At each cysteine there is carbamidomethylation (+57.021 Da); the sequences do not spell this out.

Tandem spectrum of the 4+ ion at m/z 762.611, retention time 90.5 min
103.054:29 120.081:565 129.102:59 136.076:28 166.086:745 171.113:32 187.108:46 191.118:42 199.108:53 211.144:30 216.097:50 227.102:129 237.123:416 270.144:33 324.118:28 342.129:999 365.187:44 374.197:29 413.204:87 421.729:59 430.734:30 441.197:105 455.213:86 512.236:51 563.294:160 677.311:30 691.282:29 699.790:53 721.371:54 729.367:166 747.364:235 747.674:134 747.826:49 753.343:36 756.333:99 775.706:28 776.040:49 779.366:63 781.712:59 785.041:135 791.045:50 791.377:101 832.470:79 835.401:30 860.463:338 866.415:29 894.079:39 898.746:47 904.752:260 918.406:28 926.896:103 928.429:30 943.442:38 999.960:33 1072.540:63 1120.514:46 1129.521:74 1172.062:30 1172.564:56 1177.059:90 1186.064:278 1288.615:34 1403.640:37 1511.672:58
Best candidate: SRTAFPSLPDTDDHKTDNTGTLPEDVAF (confidence 90%)
Explained intensity: 76% | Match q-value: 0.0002 | From protein: Acyl-coenzyme A diphosphatase NUDT19 (NUDT19, A8MXV4) | Protein positions: 97-124 | Organism: Homo sapiens
Fragment matches: 342.129 = internal-PED, 166.086 = y1, 120.081 = immonium F, 237.123 = y2, 860.463 = b8, 1186.064 = b22^2+, 904.752 = b25^3+, 729.367 = b7-H2O, 563.294 = b5, 227.102 = internal-PE, 441.197 = internal-PEDV, 791.377 = b22^3+ 13C, 1177.059 = b22-H2O^2+, 413.204 = internal-SLPD, 455.213 = internal-LPED, 832.470 = a8, 1129.521 = b21^2+, 1072.540 = b10, 421.729 = b8-H2O^2+, 199.108 = internal-PE-CO, 512.236 = internal-PEDVA, 216.097 = internal-NT, 791.045 = b22^3+, 1120.514 = b21-H2O^2+, 365.187 = b7-H2O^2+, 1403.640 = b13, 753.343 = b21^3+, 1288.615 = b12, 999.960 = b18^2+, 171.113 = internal-VA, 677.311 = y6, 430.734 = b8^2+, 211.144 = internal-LP, 374.197 = b7^2+, 866.415 = b24^3+, 324.118 = internal-PED-H2O

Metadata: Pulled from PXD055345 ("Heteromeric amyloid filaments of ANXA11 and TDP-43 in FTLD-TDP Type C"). Source organism: Homo sapiens. Conditions of this sample: material: prefrontal cortex, sarkosyl-insoluble filament extract; clinical group: FTLD-TDP type C; extract: sarkosyl-insoluble, chymotrypsin digest; fraction: 3. Proteolytic enzyme: chymotrypsin. These are HCD spectra acquired on Q Exactive Plus.